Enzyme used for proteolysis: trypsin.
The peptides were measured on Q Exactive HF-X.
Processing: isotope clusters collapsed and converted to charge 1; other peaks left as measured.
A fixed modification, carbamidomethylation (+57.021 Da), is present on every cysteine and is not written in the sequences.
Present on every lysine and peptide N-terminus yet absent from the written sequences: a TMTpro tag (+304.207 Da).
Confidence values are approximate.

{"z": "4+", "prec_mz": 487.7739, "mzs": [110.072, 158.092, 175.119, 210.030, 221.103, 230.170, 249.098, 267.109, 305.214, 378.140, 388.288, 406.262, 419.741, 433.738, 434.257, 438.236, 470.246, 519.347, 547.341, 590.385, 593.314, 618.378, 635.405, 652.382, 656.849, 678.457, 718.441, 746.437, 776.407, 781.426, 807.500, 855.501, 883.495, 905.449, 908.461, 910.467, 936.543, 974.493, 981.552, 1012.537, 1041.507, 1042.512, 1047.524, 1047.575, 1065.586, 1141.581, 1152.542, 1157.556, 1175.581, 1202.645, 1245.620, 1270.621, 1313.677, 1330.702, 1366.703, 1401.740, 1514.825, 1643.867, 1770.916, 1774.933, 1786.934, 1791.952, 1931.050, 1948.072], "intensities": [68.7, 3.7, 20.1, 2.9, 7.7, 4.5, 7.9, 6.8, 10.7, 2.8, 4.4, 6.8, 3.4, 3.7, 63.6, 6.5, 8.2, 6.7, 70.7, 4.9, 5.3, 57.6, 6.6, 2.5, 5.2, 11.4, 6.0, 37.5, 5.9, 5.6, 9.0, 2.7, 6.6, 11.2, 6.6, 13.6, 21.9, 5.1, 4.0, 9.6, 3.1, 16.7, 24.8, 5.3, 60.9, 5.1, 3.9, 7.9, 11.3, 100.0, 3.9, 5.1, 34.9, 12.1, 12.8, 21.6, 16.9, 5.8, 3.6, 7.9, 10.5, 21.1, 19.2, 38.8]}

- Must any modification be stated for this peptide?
  The answer is no.

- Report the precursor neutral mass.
  1947.066 Da, found by subtracting 1.00728 from the m/z and multiplying the difference by 4.

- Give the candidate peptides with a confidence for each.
  ELAQHEEEAKR, probability 99%

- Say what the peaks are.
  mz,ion
175.12,y1
678.46,y3
807.50,y4
936.54,y5
1065.59,y6
1202.65,y7
1330.70,y8
1401.74,y9
1514.83,y10
434.26,b1
547.34,b2
618.38,b3
746.44,b4
883.50,b5
1012.54,b6
1141.58,b7
1270.62,b8
158.09,y1-NH3
1047.58,y6-H2O
593.31,y7-NH3^2+
1313.68,y8-NH3
656.85,y8-H2O^2+
433.74,b5-NH3^2+
406.26,a1
519.35,a2
590.39,a3
718.44,a4
855.50,a5
1948.07,prec
249.10,internal HE-H2O
267.11,internal HE
110.07,Imm-H
305.21,tag ion

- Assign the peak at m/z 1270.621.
  m/z 1270.621 is due to b8, that is, the first 8 residues (ELAQHEEE), charge 1+.

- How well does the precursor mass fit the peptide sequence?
  m/z (calc) = 487.7740; error = -0.3 ppm.

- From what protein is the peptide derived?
  Nuclear mitotic apparatus protein 1 isoform X1 (NUMA1, A0A9F5J818), residues 871 to 881.